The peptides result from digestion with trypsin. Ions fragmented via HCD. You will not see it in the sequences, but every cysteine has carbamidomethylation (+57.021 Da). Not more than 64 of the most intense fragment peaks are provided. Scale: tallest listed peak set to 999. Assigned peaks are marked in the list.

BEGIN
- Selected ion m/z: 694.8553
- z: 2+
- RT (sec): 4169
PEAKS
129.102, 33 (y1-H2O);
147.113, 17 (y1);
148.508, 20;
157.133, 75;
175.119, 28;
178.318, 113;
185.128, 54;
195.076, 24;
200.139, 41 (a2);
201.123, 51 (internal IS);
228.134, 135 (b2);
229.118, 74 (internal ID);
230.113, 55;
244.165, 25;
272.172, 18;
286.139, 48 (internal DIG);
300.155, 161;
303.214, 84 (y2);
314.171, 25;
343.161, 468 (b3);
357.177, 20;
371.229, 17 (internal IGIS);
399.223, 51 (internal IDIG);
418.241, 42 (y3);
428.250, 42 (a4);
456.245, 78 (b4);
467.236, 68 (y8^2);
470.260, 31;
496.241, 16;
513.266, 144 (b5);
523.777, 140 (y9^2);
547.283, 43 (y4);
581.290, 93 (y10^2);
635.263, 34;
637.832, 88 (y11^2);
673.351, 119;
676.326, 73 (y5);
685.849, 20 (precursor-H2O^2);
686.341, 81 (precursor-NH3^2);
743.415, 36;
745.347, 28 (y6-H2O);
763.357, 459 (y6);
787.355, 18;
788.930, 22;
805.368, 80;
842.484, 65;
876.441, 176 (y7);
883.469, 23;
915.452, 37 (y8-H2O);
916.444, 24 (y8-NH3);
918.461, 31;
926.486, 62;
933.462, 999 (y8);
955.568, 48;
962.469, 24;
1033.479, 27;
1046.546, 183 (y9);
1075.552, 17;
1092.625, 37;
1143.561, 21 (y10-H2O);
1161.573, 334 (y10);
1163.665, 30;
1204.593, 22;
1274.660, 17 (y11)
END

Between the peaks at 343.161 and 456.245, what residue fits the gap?
A residue mass of 113.084, that of leucine or isoleucine (L/I), matches the observed gap of 113.084.

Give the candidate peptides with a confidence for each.
[Carbamyl]-AIDIGISEEDRK
Certainty: highly likely, 85%
Could also be: something else (less likely, 15%)